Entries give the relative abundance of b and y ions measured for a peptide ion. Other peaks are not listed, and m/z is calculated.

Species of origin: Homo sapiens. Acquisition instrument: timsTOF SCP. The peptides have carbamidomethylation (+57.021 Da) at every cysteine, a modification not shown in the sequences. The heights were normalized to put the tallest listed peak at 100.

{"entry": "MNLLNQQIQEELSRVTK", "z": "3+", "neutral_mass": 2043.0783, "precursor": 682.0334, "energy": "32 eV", "peaks": [[246.091, 46, "b2"], [359.175, 37, "b3"], [481.269, 15, "y8^2"], [503.330, 6, "y4"], [545.299, 100, "y9^2"], [586.302, 35, "b5"], [590.362, 24, "y5"], [601.841, 79, "y10^2"], [665.870, 55, "y11^2"], [703.446, 41, "y6"], [714.360, 42, "b6"], [729.899, 58, "y12^2"], [786.921, 66, "y13^2"], [832.489, 40, "y7"], [843.463, 77, "y14^2"], [898.970, 5, "b15^2"], [957.026, 49, "y16^2"], [961.531, 36, "y8"], [1089.590, 48, "y9"]]}

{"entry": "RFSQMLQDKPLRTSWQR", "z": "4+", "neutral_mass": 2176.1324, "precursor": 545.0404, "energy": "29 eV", "peaks": [[260.137, 35, "b4^2"], [382.200, 59, "b6^2"], [519.267, 27, "b4"], [522.291, 32, "y8^2"], [586.338, 24, "y9^2"], [643.852, 49, "y10^2"], [650.308, 31, "b5"], [677.337, 32, "y5"], [707.881, 100, "y11^2"], [763.392, 39, "b6"], [764.423, 15, "y12^2"], [829.943, 32, "y13^2"], [937.988, 26, "b15^2"]]}

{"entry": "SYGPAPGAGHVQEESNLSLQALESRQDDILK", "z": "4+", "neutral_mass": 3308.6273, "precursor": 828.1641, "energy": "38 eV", "peaks": [[308.124, 88, "b3"], [373.281, 48, "y3"], [405.177, 95, "b4"], [448.206, 43, "b10^2"], [476.214, 80, "b5"], [573.267, 39, "b6"], [626.291, 100, "b13^2"], [630.288, 6, "b7"], [791.350, 48, "b16^2"], [808.436, 34, "y14^2"], [922.000, 85, "y16^2"], [1158.588, 90, "y20^2"]]}

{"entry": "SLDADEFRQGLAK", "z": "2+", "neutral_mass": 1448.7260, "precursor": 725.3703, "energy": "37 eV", "peaks": [[218.150, 100, "y2"], [316.150, 61, "b3"], [331.234, 37, "y3"], [387.187, 61, "b4"], [502.214, 72, "b5"], [516.314, 76, "y5"], [631.257, 41, "b6"], [672.415, 43, "y6"], [819.484, 59, "y7"], [934.427, 27, "b8"], [948.526, 42, "y8"], [1063.553, 58, "y9"], [1232.591, 39, "b11"], [1249.617, 17, "y11"]]}

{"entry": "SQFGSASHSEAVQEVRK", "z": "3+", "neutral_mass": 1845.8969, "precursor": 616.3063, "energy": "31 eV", "peaks": [[216.098, 52, "b2"], [363.166, 29, "b3"], [523.285, 65, "y9^2"], [531.325, 39, "y4"], [591.815, 56, "y10^2"], [659.383, 28, "y5"], [714.365, 46, "y13^2"], [742.876, 79, "y14^2"], [758.452, 47, "y6"], [816.410, 100, "y15^2"], [829.489, 24, "y7"], [958.532, 41, "y8"], [1045.564, 25, "y9"], [1188.528, 32, "b12"]]}

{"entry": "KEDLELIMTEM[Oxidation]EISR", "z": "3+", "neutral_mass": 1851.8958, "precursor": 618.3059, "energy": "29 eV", "peaks": [[504.278, 69, "y4"], [615.298, 74, "b5"], [651.313, 100, "y5"], [728.383, 86, "b6"], [780.356, 68, "y6"], [796.383, 53, "b13^2"], [841.467, 44, "b7"], [881.403, 66, "y7"], [972.507, 66, "b8"], [1012.444, 28, "y8"]]}

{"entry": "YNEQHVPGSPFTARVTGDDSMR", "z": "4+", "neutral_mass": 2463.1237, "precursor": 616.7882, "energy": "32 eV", "peaks": [[278.114, 30, "b2"], [306.159, 20, "y2"], [336.640, 50, "b5^2"], [393.191, 68, "y3"], [407.156, 23, "b3"], [508.218, 12, "y4"], [535.215, 24, "b4"], [604.788, 100, "y11^2"], [623.245, 23, "y5"], [672.274, 23, "b5"], [678.322, 54, "y12^2"], [679.312, 34, "b12^2"], [680.267, 22, "y6"], [726.849, 34, "y13^2"], [770.365, 44, "y14^2"], [771.342, 37, "b6"], [781.315, 21, "y7"], [798.875, 61, "y15^2"], [847.402, 59, "y16^2"], [880.383, 23, "y8"], [896.936, 33, "y17^2"], [1012.448, 10, "b9"]]}

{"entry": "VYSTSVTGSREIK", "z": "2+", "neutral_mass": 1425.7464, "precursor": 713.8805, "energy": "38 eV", "peaks": [[260.197, 56, "y2"], [263.139, 97, "b2"], [350.171, 84, "b3"], [538.251, 74, "b5"], [545.341, 58, "y4"], [632.373, 48, "y5"], [689.394, 75, "y6"], [738.367, 56, "b7"], [790.442, 58, "y7"], [795.388, 46, "b8"], [889.510, 100, "y8"], [976.542, 46, "y9"], [1038.521, 41, "b10"], [1077.590, 40, "y10"], [1164.622, 70, "y11"]]}

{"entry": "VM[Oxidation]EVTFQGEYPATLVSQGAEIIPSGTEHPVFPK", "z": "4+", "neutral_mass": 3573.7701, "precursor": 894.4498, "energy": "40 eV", "peaks": [[244.166, 74, "y2"], [475.222, 80, "b4"], [576.270, 41, "b5"], [598.309, 93, "y11^2"], [654.851, 77, "y12^2"], [723.338, 53, "b6"], [775.914, 100, "y14^2"], [811.433, 81, "y15^2"], [839.944, 57, "y16^2"], [851.397, 49, "b7"], [947.489, 49, "y18^2"], [997.023, 80, "y19^2"], [1053.565, 73, "y20^2"], [1188.134, 51, "y23^2"], [1195.611, 77, "y11"], [1200.524, 31, "b10"], [1269.666, 7, "y24^2"], [1334.187, 36, "y25^2"]]}

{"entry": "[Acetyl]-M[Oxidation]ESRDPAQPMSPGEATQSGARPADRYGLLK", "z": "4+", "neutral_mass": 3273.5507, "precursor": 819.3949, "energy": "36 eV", "peaks": [[319.096, 66, "b2"], [423.177, 93, "b7^2"], [487.206, 62, "b8^2"], [535.732, 95, "b9^2"], [644.768, 100, "b11^2"], [677.256, 24, "b5"], [749.467, 47, "y6"], [845.346, 52, "b7"], [945.495, 65, "y18^2"], [973.404, 79, "b8"], [994.021, 94, "y19^2"], [1037.537, 96, "y20^2"], [1151.584, 66, "y22^2"], [1288.530, 16, "b11"]]}

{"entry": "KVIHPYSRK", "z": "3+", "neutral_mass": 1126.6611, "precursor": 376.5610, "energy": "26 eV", "peaks": [[303.214, 79, "y2"], [325.685, 62, "y5^2"], [341.255, 85, "b3"], [390.246, 59, "y3"], [394.214, 62, "y6^2"], [478.314, 35, "b4"], [500.290, 72, "y8^2"], [553.309, 100, "y4"], [650.362, 100, "y5"], [787.421, 56, "y6"]]}

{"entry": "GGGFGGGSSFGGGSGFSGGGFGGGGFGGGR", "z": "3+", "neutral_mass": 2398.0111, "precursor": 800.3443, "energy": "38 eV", "peaks": [[289.162, 69, "y3"], [346.183, 74, "y4"], [376.162, 75, "b5"], [433.183, 35, "b6"], [434.707, 56, "y10^2"], [463.217, 39, "y11^2"], [490.204, 40, "b7"], [493.252, 37, "y5"], [520.239, 57, "y13^2"], [550.273, 78, "y6"], [577.237, 32, "b8"], [607.295, 44, "y7"], [637.289, 66, "y15^2"], [664.269, 67, "b9"], [664.316, 100, "y8"], [721.338, 79, "y9"], [766.337, 70, "y19^2"], [794.848, 91, "y20^2"], [811.337, 45, "b10"], [868.358, 65, "b11"], [868.382, 52, "y21^2"], [868.406, 51, "y10"], [925.380, 35, "b12"], [925.427, 46, "y11"], [982.401, 36, "b13"], [982.449, 36, "y12"], [983.925, 72, "y24^2"], [1039.470, 19, "y13"], [1069.433, 50, "b14"], [1126.455, 40, "b15"], [1126.502, 32, "y14"], [1273.523, 23, "b16"], [1417.577, 40, "b18"]]}

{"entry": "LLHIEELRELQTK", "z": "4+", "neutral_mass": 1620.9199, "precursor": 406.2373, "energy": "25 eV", "peaks": [[364.234, 44, "b3"], [376.219, 59, "y3"], [444.269, 100, "y7^2"], [477.318, 6, "b4"], [502.798, 61, "b8^2"], [567.319, 17, "b9^2"], [573.312, 53, "y9^2"], [606.361, 93, "b5"], [618.346, 45, "y5"], [629.854, 89, "y10^2"], [698.383, 67, "y11^2"], [887.531, 46, "y7"], [1016.573, 50, "y8"], [1133.631, 47, "b9"]]}

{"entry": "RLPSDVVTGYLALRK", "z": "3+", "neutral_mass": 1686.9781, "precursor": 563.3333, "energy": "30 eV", "peaks": [[416.298, 34, "y3"], [487.335, 58, "y4"], [510.814, 8, "y9^2"], [569.304, 59, "b5"], [600.419, 55, "y5"], [661.377, 66, "y12^2"], [668.373, 100, "b6"], [763.482, 44, "y6"], [767.441, 21, "b7"], [820.504, 39, "y7"], [868.489, 28, "b8"], [921.552, 49, "y8"], [1020.620, 15, "y9"]]}